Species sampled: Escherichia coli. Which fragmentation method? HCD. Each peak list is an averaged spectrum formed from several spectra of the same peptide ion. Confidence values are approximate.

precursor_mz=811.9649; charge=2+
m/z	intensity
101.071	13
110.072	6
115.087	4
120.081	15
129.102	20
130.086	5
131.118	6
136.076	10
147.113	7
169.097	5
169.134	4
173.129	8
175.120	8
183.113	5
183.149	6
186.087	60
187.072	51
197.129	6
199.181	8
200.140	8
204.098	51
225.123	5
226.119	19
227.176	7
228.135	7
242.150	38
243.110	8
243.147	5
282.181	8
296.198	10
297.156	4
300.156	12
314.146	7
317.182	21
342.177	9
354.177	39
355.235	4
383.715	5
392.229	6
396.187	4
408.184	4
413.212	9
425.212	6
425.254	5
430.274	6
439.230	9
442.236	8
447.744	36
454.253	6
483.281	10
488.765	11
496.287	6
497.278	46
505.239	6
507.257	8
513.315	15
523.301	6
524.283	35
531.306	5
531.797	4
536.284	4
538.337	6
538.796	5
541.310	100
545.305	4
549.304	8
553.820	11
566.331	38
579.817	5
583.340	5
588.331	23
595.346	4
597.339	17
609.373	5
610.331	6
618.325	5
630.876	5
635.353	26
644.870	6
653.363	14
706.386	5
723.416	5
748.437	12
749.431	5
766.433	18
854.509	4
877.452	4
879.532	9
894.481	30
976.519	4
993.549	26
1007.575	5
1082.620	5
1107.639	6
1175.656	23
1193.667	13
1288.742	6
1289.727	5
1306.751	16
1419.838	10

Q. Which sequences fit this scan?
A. KANQVPQQVLSLLQG - confident, 99%

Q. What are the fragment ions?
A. 101.071 immonium Q, 169.134 internal-VP-CO, 183.113 b2-NH3+, 186.087 y2-H2O+, 187.072 y2-NH3+, 197.129 internal-VP, 199.181 internal-LL-CO, 200.140 b2+, 204.098 y2+, 226.119 internal-PQ, 227.176 internal-LL, 228.135 internal-QV, 242.150 internal-LQ, 243.110 internal-NQ, 297.156 b3-NH3+, 300.156 y3-NH3+, 314.146 internal-ANQ, 317.182 y3+, 342.177 internal-NQV, 354.177 internal-PQQ, 355.235 internal-LLQ, 383.715 b7++, 413.212 internal-ANQV, 425.212 b4-NH3+, 439.230 b8-NH3++, 447.744 b8++, 488.765 b9-NH3++, 497.278 b9++, 513.315 a5+, 523.301 b5-H2O+, 524.283 b5-NH3+, 541.310 b5+, 545.305 b10-NH3++, 553.820 b10++, 566.331 internal-PQQVL, 588.331 b11-H2O++, 597.339 b11++, 644.870 b12-H2O++, 653.363 internal-PQQVLS, 877.452 b8-NH3+, 894.481 b8+, 976.519 b9-NH3+, 993.549 b9+, 1082.620 y10+, 1175.656 b11-H2O+, 1193.667 b11+, 1288.742 b12-H2O+, 1289.727 b12-NH3+, 1306.751 b12+, 1419.838 b13+

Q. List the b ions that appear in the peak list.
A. b2, b5, b7, b8, b9, b10, b11, b12 and b13.

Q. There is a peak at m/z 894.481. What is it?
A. The peak at m/z 894.481 is assigned to b8+, which represents the first 8 residues (KANQVPQQ), charge 1+.